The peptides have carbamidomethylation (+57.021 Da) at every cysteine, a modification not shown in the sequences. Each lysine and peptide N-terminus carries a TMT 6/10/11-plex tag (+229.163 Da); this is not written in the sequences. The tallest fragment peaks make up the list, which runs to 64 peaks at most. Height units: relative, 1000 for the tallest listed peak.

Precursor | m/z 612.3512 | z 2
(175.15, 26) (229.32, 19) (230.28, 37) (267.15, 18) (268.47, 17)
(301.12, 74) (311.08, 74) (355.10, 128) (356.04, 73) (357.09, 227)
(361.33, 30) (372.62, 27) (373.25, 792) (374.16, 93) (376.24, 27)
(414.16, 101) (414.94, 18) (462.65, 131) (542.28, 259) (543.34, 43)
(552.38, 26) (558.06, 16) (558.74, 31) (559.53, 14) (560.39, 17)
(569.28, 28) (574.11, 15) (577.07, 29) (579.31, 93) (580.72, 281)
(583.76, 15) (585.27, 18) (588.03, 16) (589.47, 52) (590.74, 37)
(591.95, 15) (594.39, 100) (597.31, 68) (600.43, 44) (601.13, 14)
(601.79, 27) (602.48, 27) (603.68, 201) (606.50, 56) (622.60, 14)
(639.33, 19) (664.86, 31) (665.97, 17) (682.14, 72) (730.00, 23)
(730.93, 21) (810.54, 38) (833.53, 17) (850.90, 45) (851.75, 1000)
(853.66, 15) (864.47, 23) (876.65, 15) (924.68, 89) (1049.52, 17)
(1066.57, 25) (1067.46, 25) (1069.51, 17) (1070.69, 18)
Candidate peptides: {"ALQPPDPTR": "99%"}
Modified residues: only the fixed ones | Chemical formula: C51[13C]4H91N14[15N]O16 | Error: +0.5 ppm | Intensity explained: 55% | Bond coverage: 5 of 8 | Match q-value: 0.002 | From protein: Iron-sulfur cluster co-chaperone protein HscB (Hscb, Q8K3A0) | Residues: 62-70 | Species: Mus musculus | Measured neutral mass: 1222.688 Da
Peak annotations: b(6) at 851.75 | y(3) at 373.25 | b(3) at 542.28 | y(8) 2+ at 462.65 | y(3)-H2O at 355.10 | b(2) at 414.16 | y(3) isotope at 374.16 | b(1) at 301.12 | y(6) at 682.14 | b(3) isotope at 543.34 | y(7) at 810.54 | y(1) at 175.15

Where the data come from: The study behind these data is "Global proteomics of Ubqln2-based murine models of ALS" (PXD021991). Organisms in this study: Homo sapiens and Mus musculus. Enzyme: trypsin. Fragmentation by CID. Expect fragment mass errors of up to 0.5 m/z.